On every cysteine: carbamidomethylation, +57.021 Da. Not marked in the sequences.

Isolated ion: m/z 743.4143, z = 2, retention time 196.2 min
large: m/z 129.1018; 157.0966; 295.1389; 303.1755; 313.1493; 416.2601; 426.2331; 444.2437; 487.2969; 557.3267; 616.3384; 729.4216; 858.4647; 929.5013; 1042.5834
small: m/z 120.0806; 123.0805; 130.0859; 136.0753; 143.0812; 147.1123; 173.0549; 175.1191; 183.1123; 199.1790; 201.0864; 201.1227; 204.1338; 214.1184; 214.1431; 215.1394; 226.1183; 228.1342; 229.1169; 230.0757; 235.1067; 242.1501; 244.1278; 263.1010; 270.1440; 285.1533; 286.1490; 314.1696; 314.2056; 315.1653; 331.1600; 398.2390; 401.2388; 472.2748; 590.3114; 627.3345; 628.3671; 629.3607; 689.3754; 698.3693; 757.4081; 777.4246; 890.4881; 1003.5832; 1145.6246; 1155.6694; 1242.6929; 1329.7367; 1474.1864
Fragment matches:
ion	m/z
y1 +R	175.1191
y2 +Q	303.1755
y3 +I	416.2601
y4 +A	487.2969
y5 +E	616.3384
y6 +L	729.4216
y7 +E	858.4647
y8 +A	929.5013
y9 +L	1042.5834
y10 +L	1155.6694
y11 +S	1242.6929
y12 +S	1329.7367
b1 +(carb)-I	157.0966
b2 +S	244.1278
b3 +S	331.1600
b4 +L	444.2437
b5 +L	557.3267
b6 +A	628.3671
b7 +E	757.4081
y2-NH3	286.1490
b2-H2O	226.1183
b3-H2O	313.1493
b4-H2O	426.2331
a1	129.1018
int. SL-H2O	183.1123
int. AE	201.0864
int. SL	201.1227
int. IQ	242.1501
int. LAE	314.1696
int. SLL	314.2056
int. SSLL	401.2388
Possible peptides:
* (carb)-ISSLLAELEAIQR (confidence 99%)
Precursor error: -3.9 ppm
Organism: Homo sapiens
Measured neutral mass: 1484.814 Da

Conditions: This sample is of Homo sapiens origin. The sample: run type: fraction series; strain: HEK293; material: cells; dose: 1 mg peptide; fraction: 01. The sample was digested using trypsin. The fragmentation method was HCD.